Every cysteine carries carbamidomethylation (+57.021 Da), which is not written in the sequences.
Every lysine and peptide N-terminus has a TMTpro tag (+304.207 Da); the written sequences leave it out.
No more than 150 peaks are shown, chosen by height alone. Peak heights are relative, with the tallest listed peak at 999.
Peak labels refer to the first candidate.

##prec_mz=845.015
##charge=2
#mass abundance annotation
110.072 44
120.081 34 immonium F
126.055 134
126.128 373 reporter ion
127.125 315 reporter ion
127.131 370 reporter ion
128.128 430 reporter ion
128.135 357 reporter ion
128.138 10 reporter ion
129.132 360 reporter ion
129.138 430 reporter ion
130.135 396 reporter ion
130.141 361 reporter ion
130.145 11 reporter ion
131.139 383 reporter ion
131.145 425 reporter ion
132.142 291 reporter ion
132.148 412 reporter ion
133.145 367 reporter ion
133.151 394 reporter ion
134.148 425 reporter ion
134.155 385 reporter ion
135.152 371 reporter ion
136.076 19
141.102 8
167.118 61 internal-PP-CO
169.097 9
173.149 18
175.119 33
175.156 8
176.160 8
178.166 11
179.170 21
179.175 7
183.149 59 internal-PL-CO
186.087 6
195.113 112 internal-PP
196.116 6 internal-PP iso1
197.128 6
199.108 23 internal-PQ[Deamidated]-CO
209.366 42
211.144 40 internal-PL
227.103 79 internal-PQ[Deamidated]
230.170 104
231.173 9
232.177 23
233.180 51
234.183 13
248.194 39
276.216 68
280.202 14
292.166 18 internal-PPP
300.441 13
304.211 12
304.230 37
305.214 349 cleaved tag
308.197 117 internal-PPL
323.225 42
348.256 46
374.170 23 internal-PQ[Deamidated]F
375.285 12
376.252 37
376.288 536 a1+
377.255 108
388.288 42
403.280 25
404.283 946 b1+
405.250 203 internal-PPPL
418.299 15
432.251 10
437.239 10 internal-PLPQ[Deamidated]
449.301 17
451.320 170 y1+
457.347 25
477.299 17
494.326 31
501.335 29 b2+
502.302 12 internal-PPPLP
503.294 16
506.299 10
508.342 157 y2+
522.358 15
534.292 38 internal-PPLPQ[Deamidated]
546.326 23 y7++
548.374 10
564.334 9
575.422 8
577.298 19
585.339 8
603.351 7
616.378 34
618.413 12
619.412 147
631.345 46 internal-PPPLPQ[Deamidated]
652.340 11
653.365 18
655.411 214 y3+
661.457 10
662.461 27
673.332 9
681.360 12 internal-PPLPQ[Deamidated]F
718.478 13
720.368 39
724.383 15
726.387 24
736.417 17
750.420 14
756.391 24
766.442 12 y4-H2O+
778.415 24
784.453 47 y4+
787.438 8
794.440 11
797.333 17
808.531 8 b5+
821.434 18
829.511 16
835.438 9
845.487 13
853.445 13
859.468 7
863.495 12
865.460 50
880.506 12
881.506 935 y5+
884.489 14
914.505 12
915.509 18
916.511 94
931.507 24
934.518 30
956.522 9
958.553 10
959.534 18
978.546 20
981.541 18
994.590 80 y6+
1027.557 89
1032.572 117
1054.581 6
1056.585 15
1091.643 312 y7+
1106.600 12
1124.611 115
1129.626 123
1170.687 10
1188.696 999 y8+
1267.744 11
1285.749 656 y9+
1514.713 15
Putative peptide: VPPPLPQ[Deamidated]FGK (confidence 0.99)
Modifications: deamidation on Q7
Formula: C69[13C]14H131N13[15N]4O19
Theoretical neutral mass: 1688.0158 Da
Matched intensity: 83%
Backbone bonds with an ion: 9 of 9
Source protein: Creatine kinase S-type, mitochondrial (CKMT2, P17540)
Location: 409-418
Organism: Homo sapiens
Precursor neutral mass: 1688.015 Da

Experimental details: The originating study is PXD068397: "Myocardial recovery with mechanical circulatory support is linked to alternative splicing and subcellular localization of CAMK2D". Material from Homo sapiens was analysed. Heart tissue reduced/alkylated (TCEP, chloroacetamide), SP3 Lys-C/trypsin digestion, TiO2 then Fe-NTA phosphopeptide enrichment, TMTpro labelling, high-pH reversed-phase fractionation into 12 fractions, nanoLC C18 on Q Exactive HF-X, DDA top15 HCD. Protein cleavage by trypsin. Instrument = Q Exactive HF-X. Processing: isotope clusters collapsed and converted to charge 1; other peaks left as measured.